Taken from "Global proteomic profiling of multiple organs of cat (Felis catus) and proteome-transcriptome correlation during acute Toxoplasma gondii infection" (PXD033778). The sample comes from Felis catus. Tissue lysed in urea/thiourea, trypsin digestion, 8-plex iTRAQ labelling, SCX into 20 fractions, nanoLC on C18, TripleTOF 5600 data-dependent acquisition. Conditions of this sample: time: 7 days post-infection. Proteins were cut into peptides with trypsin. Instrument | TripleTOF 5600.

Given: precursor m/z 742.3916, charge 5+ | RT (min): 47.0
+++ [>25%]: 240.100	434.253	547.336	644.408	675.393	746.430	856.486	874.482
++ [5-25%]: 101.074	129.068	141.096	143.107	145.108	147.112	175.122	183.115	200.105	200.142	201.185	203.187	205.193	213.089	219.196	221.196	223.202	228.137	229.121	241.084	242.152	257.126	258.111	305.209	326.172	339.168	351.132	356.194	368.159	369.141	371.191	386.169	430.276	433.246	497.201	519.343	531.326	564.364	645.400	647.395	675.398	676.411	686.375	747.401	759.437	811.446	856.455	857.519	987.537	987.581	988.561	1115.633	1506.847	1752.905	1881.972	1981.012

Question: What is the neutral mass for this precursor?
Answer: 3706.922 Da. Working: subtract the proton mass 1.00728 from the m/z, then multiply by 5.

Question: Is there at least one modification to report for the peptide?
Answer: Yes. Mods: an iTRAQ 8-plex tag on the N-terminus and an iTRAQ 8-plex tag on K19.

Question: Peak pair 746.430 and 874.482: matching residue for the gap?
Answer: Delta = 128.052; match: glutamine (Q) (residue mass 128.059).

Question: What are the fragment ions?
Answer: 175.122 is y1; 430.276 is y4; 531.326 is y5; 644.408 is y6; 759.437 is y7; 856.486 is y8; 1506.847 is y11; 811.446 is y12(2+); 1752.905 is y13; 1881.972 is y14; 1981.012 is y15; 434.253 is b1; 547.336 is b2; 675.398 is b3; 746.430 is b4; 874.482 is b5; 987.581 is b6; 1115.633 is b7; 519.343 is a2; 647.395 is a3; 257.126 is int. QQ; 326.172 is int. PDL; 356.194 is int. QQV; 371.191 is int. LQE; 386.169 is int. QEQ; 305.209 is cleaved tag

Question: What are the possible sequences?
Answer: [iTRAQ8plex]-ELQAQLQEQQVQVEMDMSK[iTRAQ8plex]PDLTAALR [confident, 99%]

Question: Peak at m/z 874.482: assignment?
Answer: m/z 874.482 is b5: the first 5 residues (ELQAQ), charge 1+.

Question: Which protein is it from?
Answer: Desmin (DES, A0ABI7XZW9), residues 293 to 319.

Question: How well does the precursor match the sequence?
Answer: From the calculated m/z, 742.3969, an error of -7.2 ppm follows.